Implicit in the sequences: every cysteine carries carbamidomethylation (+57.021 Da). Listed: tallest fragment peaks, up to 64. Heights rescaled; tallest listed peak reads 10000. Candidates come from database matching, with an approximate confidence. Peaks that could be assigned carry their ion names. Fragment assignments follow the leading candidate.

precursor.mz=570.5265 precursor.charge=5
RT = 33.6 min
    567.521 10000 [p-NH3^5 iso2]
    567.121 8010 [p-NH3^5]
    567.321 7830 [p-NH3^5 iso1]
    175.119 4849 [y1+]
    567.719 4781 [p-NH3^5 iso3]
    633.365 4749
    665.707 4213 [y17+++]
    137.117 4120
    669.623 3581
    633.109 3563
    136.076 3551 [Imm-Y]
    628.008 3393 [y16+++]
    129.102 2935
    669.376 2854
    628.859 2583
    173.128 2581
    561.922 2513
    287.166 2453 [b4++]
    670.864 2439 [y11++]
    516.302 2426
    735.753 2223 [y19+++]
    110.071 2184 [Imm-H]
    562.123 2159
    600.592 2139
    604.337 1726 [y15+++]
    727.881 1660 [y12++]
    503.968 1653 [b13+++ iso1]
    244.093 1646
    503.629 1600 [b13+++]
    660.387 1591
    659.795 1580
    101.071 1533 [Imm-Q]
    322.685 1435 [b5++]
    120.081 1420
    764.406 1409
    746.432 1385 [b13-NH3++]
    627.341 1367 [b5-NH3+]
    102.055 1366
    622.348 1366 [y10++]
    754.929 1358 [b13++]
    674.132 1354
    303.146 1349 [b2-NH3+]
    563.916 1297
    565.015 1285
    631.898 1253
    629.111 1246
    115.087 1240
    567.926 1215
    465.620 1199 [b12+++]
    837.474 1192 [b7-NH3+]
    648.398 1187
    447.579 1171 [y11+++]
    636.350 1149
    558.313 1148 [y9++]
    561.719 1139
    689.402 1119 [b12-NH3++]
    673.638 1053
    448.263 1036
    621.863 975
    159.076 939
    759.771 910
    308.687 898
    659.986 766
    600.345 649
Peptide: YRPRAPIIAVTRNPQTARQAHLYR, 90%
Calculated mass: 2847.5845 Da | Precursor mass error: +4.1 ppm | Bond coverage: 10 of 23 | From protein: Pyruvate kinase PKM (PKM, P14618) | Protein's organism: Homo sapiens | Neutral mass: 2847.596 Da | Order not shown by the fragments: Y1-R4, P6-I7, V10-R12, T16-Y23

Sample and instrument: Species: Homo sapiens. Sample conditions: strain: MCF-7; material: cell lysate; method: SILAC, Q Exactive; silac pair: MCF-7 vs MCF-7 control. Proteins were digested with trypsin. Fragmentation was done with HCD.